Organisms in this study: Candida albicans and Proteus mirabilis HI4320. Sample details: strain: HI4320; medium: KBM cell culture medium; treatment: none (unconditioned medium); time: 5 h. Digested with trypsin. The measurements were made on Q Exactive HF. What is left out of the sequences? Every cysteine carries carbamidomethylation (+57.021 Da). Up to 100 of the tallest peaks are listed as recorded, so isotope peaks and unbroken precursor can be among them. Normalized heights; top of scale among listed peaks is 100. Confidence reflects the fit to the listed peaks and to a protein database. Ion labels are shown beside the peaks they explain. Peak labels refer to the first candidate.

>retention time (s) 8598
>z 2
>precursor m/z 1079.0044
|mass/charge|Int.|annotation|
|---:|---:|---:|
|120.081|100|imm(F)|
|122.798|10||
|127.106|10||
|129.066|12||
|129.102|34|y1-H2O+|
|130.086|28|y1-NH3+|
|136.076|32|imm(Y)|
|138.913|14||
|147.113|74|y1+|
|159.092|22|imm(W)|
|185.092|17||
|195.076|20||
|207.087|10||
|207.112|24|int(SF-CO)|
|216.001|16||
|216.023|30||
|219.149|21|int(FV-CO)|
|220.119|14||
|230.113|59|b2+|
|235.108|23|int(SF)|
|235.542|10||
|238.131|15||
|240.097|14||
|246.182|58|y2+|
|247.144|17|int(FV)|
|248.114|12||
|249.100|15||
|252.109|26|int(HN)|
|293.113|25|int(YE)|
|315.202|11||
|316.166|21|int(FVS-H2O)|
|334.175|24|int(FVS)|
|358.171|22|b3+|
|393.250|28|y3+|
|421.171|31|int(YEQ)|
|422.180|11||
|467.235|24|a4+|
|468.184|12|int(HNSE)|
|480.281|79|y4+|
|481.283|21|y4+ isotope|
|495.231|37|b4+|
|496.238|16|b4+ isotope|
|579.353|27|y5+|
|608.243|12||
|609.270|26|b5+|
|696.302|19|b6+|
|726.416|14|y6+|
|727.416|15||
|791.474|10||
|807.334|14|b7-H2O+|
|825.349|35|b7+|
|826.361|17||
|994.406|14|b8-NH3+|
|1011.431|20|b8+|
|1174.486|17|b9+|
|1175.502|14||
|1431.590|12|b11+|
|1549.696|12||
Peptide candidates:
  TQQHNSEWYEQFVSFVK | almost certain
Formula: C99H137N25O30
Error: -1.0 ppm
Matched intensity: 77%
Backbone bonds with an ion: 14 of 16
Protein's organism: Proteus mirabilis